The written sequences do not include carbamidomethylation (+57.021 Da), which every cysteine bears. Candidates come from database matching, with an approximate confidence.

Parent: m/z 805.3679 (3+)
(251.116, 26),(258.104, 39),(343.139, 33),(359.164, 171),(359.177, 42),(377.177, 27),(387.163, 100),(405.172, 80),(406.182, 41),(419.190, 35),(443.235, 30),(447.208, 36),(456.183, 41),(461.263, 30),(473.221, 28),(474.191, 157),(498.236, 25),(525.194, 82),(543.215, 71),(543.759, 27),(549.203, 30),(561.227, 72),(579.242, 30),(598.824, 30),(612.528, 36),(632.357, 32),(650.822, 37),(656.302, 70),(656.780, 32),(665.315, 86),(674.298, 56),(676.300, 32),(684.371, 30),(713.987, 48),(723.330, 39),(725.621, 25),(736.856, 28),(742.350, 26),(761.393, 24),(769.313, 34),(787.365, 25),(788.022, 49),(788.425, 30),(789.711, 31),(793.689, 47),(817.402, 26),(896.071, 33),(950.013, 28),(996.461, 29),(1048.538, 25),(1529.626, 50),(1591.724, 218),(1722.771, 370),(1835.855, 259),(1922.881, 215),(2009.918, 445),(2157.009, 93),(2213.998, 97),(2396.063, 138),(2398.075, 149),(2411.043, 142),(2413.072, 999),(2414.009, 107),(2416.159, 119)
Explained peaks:
2009.918: y18
1722.771: y15
1835.855: y16
1591.724: y14
1922.881: y17
474.191: b5-H2O
387.163: b4-H2O
2213.998: y20
2157.009: y19
665.315: y12++
405.172: b4
561.227: b6-H2O
674.298: b7-H2O
1529.626: b14
258.104: b3
443.235: y8++
579.242: b6
788.425: y7
996.461: y18-H2O++
377.177: a4
1048.538: y9
787.365: y14-H2O++
Candidate peptides:
1. EAGFSSIMFDGSHYPIDENVAK 99%
Modified residues: none | Chemical formula: C107H156N26O36S | Termini: one end was not made by the enzyme | Order not fixed by the main ion series: E1-A2, F9-D10, G11-H13, I16-K22

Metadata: The proteins had been digested by trypsin.